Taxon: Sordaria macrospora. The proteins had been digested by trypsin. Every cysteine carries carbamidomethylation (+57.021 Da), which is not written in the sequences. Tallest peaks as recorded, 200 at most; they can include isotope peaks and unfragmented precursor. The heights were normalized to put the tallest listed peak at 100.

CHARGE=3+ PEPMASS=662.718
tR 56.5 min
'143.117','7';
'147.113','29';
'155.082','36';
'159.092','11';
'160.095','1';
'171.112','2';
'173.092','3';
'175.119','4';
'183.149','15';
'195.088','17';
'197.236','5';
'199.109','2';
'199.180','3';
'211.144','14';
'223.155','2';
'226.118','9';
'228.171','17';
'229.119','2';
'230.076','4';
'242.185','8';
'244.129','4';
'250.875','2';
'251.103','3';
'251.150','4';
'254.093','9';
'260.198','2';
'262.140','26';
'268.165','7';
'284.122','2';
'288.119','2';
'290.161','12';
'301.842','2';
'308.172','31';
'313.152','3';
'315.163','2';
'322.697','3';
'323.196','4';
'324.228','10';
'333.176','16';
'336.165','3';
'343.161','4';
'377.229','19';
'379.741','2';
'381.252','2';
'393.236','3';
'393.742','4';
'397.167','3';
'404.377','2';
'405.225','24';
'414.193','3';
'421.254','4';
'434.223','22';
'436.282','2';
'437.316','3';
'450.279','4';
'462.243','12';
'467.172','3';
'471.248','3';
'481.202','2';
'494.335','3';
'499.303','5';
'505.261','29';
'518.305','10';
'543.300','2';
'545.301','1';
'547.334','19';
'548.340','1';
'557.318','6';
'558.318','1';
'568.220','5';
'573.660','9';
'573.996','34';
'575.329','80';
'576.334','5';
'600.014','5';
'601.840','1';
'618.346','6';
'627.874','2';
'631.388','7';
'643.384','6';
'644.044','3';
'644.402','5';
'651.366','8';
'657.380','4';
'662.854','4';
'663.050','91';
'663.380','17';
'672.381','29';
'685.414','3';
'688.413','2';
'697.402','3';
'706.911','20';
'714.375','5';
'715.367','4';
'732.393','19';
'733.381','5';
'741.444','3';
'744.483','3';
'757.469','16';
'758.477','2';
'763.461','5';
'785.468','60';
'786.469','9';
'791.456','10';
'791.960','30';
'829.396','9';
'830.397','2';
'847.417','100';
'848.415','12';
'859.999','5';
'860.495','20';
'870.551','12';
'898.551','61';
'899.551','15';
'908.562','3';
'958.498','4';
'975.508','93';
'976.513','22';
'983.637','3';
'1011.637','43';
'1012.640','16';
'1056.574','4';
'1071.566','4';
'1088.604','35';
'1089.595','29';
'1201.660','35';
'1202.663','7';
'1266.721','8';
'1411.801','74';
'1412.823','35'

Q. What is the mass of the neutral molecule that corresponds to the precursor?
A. 1985.132 Da, which is the difference m/z − 1.00728 multiplied by 3.

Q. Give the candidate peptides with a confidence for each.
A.
  GPLHGIPILLKDNIATADK, probability 99%

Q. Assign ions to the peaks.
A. {"143.117": "int GI-CO", "147.113": "y(1)", "155.082": "b(2)", "171.112": "int GI", "173.092": "int AT", "183.149": "int PL-CO", "195.088": "int HG", "211.144": "int PL", "223.155": "int LH-CO", "230.076": "int DN", "242.185": "int LK", "244.129": "y(2)-H2O", "251.150": "int LH", "262.140": "y(2)", "268.165": "b(3)", "288.119": "int TAD", "308.172": "int LHG", "315.163": "y(3)-H2O", "324.228": "int IPI", "333.176": "y(3)", "343.161": "int DNI", "377.229": "a(4)", "381.252": "int GIPI", "393.236": "b(8)^2+", "405.225": "b(4)", "421.254": "int LHGI", "434.223": "y(4)", "462.243": "b(5)", "505.261": "y(5)", "518.305": "int PLHGI", "547.334": "a(6)", "548.340": "a(6) isotope", "557.318": "b(6)-H2O", "558.318": "b(6)-H2O isotope", "573.660": "y(16)^3+", "575.329": "b(6)", "576.334": "b(6) isotope", "618.346": "y(6)", "627.874": "b(12)^2+", "672.381": "b(7)", "697.402": "y(13)-H2O^2+", "714.375": "y(7)-H2O", "715.367": "y(7)-NH3", "732.393": "y(7)", "741.444": "b(14)^2+", "757.469": "a(8)", "758.477": "a(8) isotope", "785.468": "b(8)", "786.469": "b(8) isotope", "791.456": "y(15)^2+", "829.396": "y(8)-H2O", "830.397": "y(8)-H2O isotope", "847.417": "y(8)", "848.415": "y(8) isotope", "859.999": "y(16)^2+", "870.551": "a(9)", "898.551": "b(9)", "899.551": "b(9) isotope", "975.508": "y(9)", "976.513": "y(9) isotope", "983.637": "a(10)", "1011.637": "b(10)", "1012.640": "b(10) isotope", "1071.566": "y(10)-NH3", "1088.604": "y(10)", "1411.801": "y(13)"}